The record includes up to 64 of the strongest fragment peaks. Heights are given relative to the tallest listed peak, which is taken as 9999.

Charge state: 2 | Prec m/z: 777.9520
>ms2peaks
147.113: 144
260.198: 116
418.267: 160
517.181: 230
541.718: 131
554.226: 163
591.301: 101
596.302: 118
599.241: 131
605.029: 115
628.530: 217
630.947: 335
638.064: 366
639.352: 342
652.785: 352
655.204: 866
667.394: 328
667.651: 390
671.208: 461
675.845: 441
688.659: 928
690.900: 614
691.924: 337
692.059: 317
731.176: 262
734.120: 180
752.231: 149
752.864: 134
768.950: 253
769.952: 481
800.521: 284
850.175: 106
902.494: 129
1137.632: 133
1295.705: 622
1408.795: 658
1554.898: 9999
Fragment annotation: 147.113: y1+; 260.198: y2+; 418.267: y4+; 639.352: b13-H2O++; 690.900: y14-H2O++; 768.950: precursor-H2O++; 902.494: y9+; 1137.632: b11+; 1295.705: b13+; 1408.795: b14+; 1554.898: precursor+
Plausible peptides:
1) RPATVKPSSNVSAIK, very likely, 90%
Modified residues: none
Elemental formula: C67H119N21O21
Calculated monoisotopic mass: 1553.8889 Da
Error: +0.3 ppm
Bonds covered: 4 of 14
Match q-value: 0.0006
From protein: Large ribosomal subunit protein uL23 (RPL23A, P41165)
Residues: 62-76
Species: Trypanosoma brucei

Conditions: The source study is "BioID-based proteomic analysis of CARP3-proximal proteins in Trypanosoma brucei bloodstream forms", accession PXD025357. The sample was taken from Trypanosoma brucei. Recorded for this sample: material: cells; time: bloodstream form. Proteins were proteolysed with trypsin. Instrument of acquisition: Q Exactive. Charge deconvolution was applied to those fragments whose charge was readable.